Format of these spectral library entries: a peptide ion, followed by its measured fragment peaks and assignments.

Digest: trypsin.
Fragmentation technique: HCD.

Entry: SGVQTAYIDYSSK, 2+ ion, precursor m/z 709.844
101.071/0.45 imm Q
110.072/0.96
120.081/0.41
129.102/0.68 y1-H2O+
130.086/0.28 y1-NH3+
136.075/0.62 imm Y
143.118/0.15
147.113/0.50 y1+
169.097/0.17
169.134/0.18
173.128/0.13
175.119/0.47
186.124/0.40
187.144/1.00
197.129/0.15
199.108/0.19
212.103/0.19
215.139/0.54
216.136/0.16 a3+
223.156/0.18
228.134/0.59
230.078/0.19
234.145/0.21 y2+
244.130/0.38 b3+
246.182/0.15
251.151/0.18
261.156/0.25
272.163/0.30
299.098/0.13
303.308/0.13
315.167/0.13
321.177/0.28 y3+
329.183/0.21 internal-VQT
410.128/0.13
427.161/0.22
445.168/0.21
484.242/0.34 y4+
523.291/0.14
579.279/0.50 y10-H2O++
599.266/0.49 y5+
602.311/0.13
666.348/0.18
691.344/0.14
692.330/0.35
700.361/0.16
700.840/0.22 parent-H2O++
712.356/0.43 y6+
795.351/0.20
847.390/0.14
859.450/0.18
860.438/0.18
875.418/0.64 y7+
891.871/0.13
943.476/0.13
946.451/0.61 y8+
956.921/0.23
976.459/0.27
1033.475/0.41
1047.496/0.83 y9+
1077.508/0.28
1087.485/0.13
1158.538/0.22 y10-NH3+
1175.553/0.27 y10+
1203.576/0.25
P(correct): 99%

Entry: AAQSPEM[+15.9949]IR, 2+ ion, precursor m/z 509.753
101.071/0.44 imm Q
110.072/0.27
115.087/0.23 a2+
120.081/0.08
129.102/0.29
130.086/0.13
136.076/0.24
141.102/0.17
143.082/0.35 b2+
143.118/0.71
147.113/0.17
169.097/0.31
171.077/0.10
171.113/0.23
171.149/0.07
175.118/0.16 y1+
183.078/0.06
198.089/0.09
199.070/0.10
216.098/0.12
244.165/0.16
252.426/0.08
266.149/0.13
271.140/0.16 b3+
299.176/0.09
301.187/0.11
323.208/0.14
331.171/0.35 y5++
339.281/0.07
341.217/1.00
429.710/0.27 y7-H2O++
438.271/0.24
491.297/0.09
500.269/0.11
597.335/0.36 y5-CH4SO+
598.586/0.08
661.333/0.67 y5+
684.367/0.34 y6-CH4SO+
735.330/0.12
748.360/0.45 y6+
846.405/0.08
847.433/0.17
849.369/0.23
859.398/0.15 y7-NH3+
P(correct): 95%

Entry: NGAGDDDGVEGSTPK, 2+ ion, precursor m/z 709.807
110.072/0.85
129.102/0.29 y1-H2O+
147.113/0.38 y1+
172.071/0.55 b2+
216.135/0.15
216.526/0.13
223.155/1.00
226.082/0.13 b3-NH3+
234.145/0.43
243.109/0.29 b3+
244.166/0.29 y2+
251.150/0.58
260.199/0.15
303.130/0.13
345.212/0.50 y3+
388.907/0.12
450.197/0.27
489.266/0.25 y5+
618.309/0.36 y6+
639.282/0.30
645.401/0.16
646.353/0.41
759.753/0.13
774.397/0.16 y8+
778.323/0.13
813.355/0.13
915.308/0.14
1071.438/0.29
1119.462/0.16
1166.514/0.27
1167.514/0.67
1176.502/0.58 y12+
1280.604/0.35
P(correct): 99%

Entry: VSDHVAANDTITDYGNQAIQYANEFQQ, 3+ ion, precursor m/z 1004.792
101.071/0.21 imm Q
120.081/0.48 imm F
130.050/0.63 y1-NH3+
136.075/0.37 imm Y
147.076/1.00 y1+
157.133/0.12
226.081/0.10 internal-NE-H2O
240.097/0.17
241.082/0.20
244.093/0.21 internal-NE
245.128/0.14
257.124/0.70 y2-H2O+
258.107/0.65 y2-NH3+
275.135/0.38 y2+
276.135/0.26 internal-FQ
292.130/0.13 internal-QY
303.332/0.09
315.128/0.14 internal-ANE
363.165/0.10 internal-QYA
405.175/0.17 y3-NH3+
422.204/0.22 y3+
439.191/0.15 b4+
478.192/0.15 internal-YANE
496.727/0.16 b10-H2O++
505.729/0.10 b10++
538.261/0.22 b5+
589.224/0.25
609.299/0.23 b6+
658.321/0.10
661.300/0.11 b13-H2O++
679.255/0.09
680.333/0.20 b7+
736.309/0.12
753.324/0.11
790.374/0.10
794.373/0.16 b8+
798.874/0.11
872.453/0.09
887.397/0.10
887.909/0.16
901.406/0.17 b17++
909.405/0.22 b9+
919.400/0.10
927.902/0.16 b18-H2O++
936.924/0.31 b18++
937.414/0.23
987.451/0.09
992.433/0.29 b10-H2O+
1010.449/0.35 b10+
1019.018/0.10
1027.442/0.12 y8+
1105.516/0.21 b11-H2O+
1123.532/0.27 b11+
1138.489/0.10
1175.523/0.13
1207.572/0.10 b12-NH3+
1224.570/0.09 b12+
1239.533/0.30
1339.611/0.34 b13+
1340.590/0.14
1475.743/0.16
1503.665/0.12
1532.734/0.10
1596.699/0.17
P(correct): 98%